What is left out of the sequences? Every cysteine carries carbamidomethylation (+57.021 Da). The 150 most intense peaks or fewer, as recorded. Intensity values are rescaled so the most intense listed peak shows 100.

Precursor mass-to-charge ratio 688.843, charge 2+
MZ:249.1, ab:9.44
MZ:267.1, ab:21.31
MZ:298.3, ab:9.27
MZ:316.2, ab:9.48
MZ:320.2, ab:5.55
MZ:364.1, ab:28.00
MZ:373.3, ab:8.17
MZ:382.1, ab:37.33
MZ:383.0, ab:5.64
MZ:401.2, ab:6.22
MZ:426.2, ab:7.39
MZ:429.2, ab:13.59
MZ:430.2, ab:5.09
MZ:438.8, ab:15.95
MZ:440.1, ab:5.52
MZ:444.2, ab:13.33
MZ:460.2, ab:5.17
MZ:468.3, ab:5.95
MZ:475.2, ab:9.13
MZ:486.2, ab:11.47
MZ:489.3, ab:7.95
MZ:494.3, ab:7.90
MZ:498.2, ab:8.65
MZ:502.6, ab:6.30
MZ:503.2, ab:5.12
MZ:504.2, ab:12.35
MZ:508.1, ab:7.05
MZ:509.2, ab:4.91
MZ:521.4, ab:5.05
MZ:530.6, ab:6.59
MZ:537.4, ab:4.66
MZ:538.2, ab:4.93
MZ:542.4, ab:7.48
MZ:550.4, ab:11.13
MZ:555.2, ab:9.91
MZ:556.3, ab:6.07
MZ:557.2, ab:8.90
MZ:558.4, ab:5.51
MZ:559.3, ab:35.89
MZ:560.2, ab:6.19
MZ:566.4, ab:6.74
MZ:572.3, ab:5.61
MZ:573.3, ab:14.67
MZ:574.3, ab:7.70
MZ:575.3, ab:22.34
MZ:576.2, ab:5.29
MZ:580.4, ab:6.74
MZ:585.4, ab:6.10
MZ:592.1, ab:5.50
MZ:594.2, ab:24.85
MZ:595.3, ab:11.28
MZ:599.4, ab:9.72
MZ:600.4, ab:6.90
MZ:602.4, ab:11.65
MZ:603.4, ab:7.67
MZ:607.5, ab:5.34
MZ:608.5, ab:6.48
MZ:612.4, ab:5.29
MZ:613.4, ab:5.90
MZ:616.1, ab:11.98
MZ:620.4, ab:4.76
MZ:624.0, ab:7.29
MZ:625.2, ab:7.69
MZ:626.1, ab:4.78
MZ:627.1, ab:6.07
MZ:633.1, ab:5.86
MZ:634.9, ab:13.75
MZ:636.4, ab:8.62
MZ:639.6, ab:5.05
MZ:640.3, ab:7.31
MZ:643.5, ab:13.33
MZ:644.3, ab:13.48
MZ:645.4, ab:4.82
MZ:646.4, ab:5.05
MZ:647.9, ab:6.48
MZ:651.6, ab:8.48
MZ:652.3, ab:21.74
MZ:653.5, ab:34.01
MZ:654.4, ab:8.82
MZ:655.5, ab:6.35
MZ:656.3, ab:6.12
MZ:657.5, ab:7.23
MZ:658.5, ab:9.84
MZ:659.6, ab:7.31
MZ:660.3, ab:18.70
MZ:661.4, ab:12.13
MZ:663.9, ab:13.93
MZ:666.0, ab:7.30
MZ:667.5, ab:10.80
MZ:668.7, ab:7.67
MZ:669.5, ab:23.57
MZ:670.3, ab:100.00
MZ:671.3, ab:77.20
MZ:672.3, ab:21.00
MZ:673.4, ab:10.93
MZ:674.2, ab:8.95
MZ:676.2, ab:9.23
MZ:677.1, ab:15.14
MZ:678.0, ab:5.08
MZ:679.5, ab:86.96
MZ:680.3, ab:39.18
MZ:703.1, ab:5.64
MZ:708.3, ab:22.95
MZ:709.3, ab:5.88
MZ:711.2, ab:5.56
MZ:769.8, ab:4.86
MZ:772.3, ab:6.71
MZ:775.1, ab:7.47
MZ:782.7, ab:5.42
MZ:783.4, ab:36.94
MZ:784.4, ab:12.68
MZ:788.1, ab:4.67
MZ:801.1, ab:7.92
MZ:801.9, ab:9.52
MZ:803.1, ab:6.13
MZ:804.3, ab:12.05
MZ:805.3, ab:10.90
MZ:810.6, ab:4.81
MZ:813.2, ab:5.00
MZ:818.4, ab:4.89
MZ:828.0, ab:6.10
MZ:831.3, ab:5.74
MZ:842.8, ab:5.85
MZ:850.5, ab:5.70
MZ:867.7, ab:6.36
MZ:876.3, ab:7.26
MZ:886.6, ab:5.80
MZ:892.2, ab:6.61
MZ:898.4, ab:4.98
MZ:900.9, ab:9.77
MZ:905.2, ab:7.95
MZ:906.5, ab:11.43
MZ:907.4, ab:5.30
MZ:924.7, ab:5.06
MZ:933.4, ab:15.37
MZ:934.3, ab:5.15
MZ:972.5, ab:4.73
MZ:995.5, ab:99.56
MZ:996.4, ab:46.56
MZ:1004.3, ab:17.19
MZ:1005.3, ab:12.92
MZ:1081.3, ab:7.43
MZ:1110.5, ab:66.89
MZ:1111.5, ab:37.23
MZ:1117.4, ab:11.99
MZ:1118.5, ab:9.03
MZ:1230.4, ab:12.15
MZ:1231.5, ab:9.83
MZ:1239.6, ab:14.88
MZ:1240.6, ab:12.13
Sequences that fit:
* HEDPDNPAQLLK (prob. 0.99)
Modified residues: none
Chemical formula: C59H93N17O21
Matched intensity: 37%
Bond coverage: 9 of 11
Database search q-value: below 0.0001
Observed mass: 1375.671 Da
Order not fixed by the main ion series: P7-A8, L11-K12
Interpreted peaks:
m/z 249.1: b2-H2O
m/z 267.1: b2
m/z 364.1: b3-H2O
m/z 373.3: y3
m/z 382.1: b3
m/z 383.0: b3 iso1
m/z 559.3: b10++
m/z 594.2: b5
m/z 595.3: b5 iso1
m/z 669.5: y6
m/z 679.5: parent-H2O++
m/z 708.3: b6
m/z 709.3: b6 iso1
m/z 783.4: y7
m/z 784.4: y7 iso1
m/z 876.3: b8
m/z 898.4: y8
m/z 995.5: y9
m/z 996.4: y9 iso1
m/z 1004.3: b9
m/z 1005.3: b9 iso1
m/z 1110.5: y10
m/z 1111.5: y10 iso1
m/z 1117.4: b10
m/z 1118.5: b10 iso1
m/z 1239.6: y11
m/z 1240.6: y11 iso1

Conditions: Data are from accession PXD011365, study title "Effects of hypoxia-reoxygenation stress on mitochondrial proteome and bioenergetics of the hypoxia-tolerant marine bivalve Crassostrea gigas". The sample was taken from Magallana gigas. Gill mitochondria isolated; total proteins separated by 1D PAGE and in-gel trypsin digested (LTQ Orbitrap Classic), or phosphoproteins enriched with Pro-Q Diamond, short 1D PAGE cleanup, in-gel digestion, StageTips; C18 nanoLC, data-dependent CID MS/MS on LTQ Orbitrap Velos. Sample conditions: material: gill mitochondria; extract: phosphoprotein-enriched mitochondrial proteins. Enzyme: trypsin. Low-resolution MS/MS; allow 0.5 m/z on fragment masses.